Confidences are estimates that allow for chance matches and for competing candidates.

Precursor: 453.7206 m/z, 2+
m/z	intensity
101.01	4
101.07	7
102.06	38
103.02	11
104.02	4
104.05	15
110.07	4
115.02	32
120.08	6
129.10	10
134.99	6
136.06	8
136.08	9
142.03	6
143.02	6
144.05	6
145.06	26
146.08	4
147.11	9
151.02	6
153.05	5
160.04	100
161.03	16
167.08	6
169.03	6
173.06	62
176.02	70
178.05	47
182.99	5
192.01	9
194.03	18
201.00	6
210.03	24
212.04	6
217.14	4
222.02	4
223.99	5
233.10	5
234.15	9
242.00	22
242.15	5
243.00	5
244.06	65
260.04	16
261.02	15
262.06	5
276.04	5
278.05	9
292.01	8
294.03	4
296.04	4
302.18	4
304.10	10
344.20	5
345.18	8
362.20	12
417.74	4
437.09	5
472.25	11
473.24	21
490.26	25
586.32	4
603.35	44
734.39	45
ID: (carb)-EMLQQSK [90%]
Modifications: carbamylation on the N-terminus; Elemental formula: C36H63N11O14S; Monoisotopic mass: 905.4277 Da; Matched intensity: 37%; Observed mass: 905.427 Da; Order not shown by the fragments: none
Ion assignments:
101.01	4	n/a
101.07	7	imm. Q
102.06	38	imm. E
103.02	11	n/a
104.02	4	n/a
104.05	15	imm. M
110.07	4	n/a
115.02	32	n/a
120.08	6	n/a
129.10	10	y1-H2O
134.99	6	n/a
136.06	8	n/a
136.08	9	n/a
142.03	6	n/a
143.02	6	n/a
144.05	6	n/a
145.06	26	a1
146.08	4	n/a
147.11	9	y1
151.02	6	n/a
153.05	5	n/a
160.04	100	n/a
161.03	16	n/a
167.08	6	n/a
169.03	6	n/a
173.06	62	b1
176.02	70	n/a
178.05	47	n/a
182.99	5	n/a
192.01	9	n/a
194.03	18	n/a
201.00	6	n/a
210.03	24	n/a
212.04	6	n/a
217.14	4	n/a
222.02	4	n/a
223.99	5	n/a
233.10	5	n/a
234.15	9	y2
242.00	22	n/a
242.15	5	n/a
243.00	5	n/a
244.06	65	n/a
260.04	16	n/a
261.02	15	n/a
262.06	5	n/a
276.04	5	n/a
278.05	9	n/a
292.01	8	n/a
294.03	4	n/a
296.04	4	n/a
302.18	4	y5++
304.10	10	b2
344.20	5	n/a
345.18	8	y3-NH3
362.20	12	y3
417.74	4	n/a
437.09	5	n/a
472.25	11	y4-H2O
473.24	21	y4-NH3
490.26	25	y4
586.32	4	y5-NH3
603.35	44	y5
734.39	45	y6

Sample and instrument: The sample is from Homo sapiens. Experimental condition: genotype: PCSK1 and PCSK2 double knockout. The protease here was trypsin. What were the spectra measured on? Orbitrap Exploris 480.